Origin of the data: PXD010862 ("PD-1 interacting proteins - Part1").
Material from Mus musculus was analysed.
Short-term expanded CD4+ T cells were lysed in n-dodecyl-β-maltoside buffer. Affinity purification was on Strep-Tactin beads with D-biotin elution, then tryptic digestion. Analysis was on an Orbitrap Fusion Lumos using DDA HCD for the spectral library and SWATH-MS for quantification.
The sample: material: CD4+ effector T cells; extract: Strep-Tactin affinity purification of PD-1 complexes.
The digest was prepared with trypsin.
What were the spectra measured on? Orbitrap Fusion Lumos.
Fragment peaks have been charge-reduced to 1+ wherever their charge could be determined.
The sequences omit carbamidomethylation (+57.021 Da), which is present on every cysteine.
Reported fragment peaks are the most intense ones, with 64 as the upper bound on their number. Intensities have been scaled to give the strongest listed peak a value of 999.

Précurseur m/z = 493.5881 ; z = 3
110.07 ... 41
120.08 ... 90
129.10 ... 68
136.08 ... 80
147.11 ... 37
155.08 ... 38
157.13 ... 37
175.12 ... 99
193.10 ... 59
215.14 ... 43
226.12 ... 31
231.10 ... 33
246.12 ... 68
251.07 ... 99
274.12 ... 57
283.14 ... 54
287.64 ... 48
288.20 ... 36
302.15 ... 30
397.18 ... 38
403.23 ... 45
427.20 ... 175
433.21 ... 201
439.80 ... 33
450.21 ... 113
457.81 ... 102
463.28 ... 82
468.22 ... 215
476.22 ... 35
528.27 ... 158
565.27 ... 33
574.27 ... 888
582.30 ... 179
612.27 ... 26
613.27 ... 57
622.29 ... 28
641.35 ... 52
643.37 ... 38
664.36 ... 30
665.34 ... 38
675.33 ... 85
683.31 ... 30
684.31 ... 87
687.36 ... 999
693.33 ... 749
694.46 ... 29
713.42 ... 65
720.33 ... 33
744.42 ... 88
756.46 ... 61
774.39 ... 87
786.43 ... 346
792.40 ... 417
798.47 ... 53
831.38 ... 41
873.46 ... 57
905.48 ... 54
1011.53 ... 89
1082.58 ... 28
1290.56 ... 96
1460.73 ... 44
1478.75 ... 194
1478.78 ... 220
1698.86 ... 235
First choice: ASHTAPQVLFS[+27.9949]HR [fairly high, 90%]
Formula: C65H99N21O19
Error: -0.1 ppm
Intensity explained: 63%
Bond coverage: 8 of 12
Protein match: Actin-related protein 2/3 complex subunit 2 (Arpc2, Q9CVB6)
Position in protein: 191-203
Taxon: Mus musculus
Neutral mass: 1477.742 Da
Stretches of unproven order: A1-T4, S11-H12
Annotated peaks: 110.07 Imm-H; 120.08 Imm-F; 175.12 y1; 226.12 int PQ; 283.14 b6^2; 287.64 y4^2; 397.18 b4; 427.20 y3; 450.21 b5-H2O; 468.22 b5; 565.27 b6; 574.27 y4; 665.34 a7; 675.33 b7-H2O; 687.36 y5; 693.33 b7; 774.39 b8-H2O; 786.43 y6; 792.40 b8; 905.48 b9; 1011.53 y8; 1082.58 y9; 1478.75 parent